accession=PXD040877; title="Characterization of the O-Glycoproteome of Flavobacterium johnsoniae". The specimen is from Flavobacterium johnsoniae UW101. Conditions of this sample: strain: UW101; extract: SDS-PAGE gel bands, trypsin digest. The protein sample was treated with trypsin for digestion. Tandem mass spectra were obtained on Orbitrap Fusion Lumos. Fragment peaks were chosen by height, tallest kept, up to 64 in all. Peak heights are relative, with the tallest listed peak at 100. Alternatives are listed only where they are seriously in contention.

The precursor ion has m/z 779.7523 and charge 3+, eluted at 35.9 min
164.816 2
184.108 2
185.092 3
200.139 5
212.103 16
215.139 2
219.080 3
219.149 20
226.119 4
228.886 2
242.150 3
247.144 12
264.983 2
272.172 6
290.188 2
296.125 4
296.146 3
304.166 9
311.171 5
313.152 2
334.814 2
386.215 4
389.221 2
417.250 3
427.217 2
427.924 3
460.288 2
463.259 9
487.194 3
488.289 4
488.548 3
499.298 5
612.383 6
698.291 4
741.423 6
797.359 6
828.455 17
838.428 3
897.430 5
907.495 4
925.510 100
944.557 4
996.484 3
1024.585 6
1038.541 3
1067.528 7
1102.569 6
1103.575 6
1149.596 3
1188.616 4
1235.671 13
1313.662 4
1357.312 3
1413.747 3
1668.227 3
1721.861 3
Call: VFGIAKPQSC(pam)PNVPSEILNPR (prob. 70%); alternatively something unlisted (prob. 30%)
Neutral mass: 2336.235 Da
Fragment assignments: 184.108 (int PN-CO) | 185.092 (int PS) | 200.139 (int AK) | 212.103 (int PN) | 219.149 (a2) | 226.119 (int PQ) | 242.150 (int GIA) | 247.144 (b2) | 272.172 (y2) | 304.166 (b3) | 311.171 (int PNV) | 313.152 (int PQS) | 386.215 (y3) | 389.221 (int FGIA) | 417.250 (b4) | 427.217 (int PSEI) | 460.288 (a5) | 463.259 (y8++) | 487.194 (int PQSC(pam)) | 488.289 (b5) | 499.298 (y4) | 612.383 (y5) | 698.291 (int PQSC(pam)PN) | 741.423 (y6) | 828.455 (y7) | 907.495 (y8-H2O) | 925.510 (y8) | 1024.585 (y9) | 1102.569 (b10) | 1103.575 (b10 iso1) | 1235.671 (y11) | 1313.662 (b12) | 1721.861 (y15)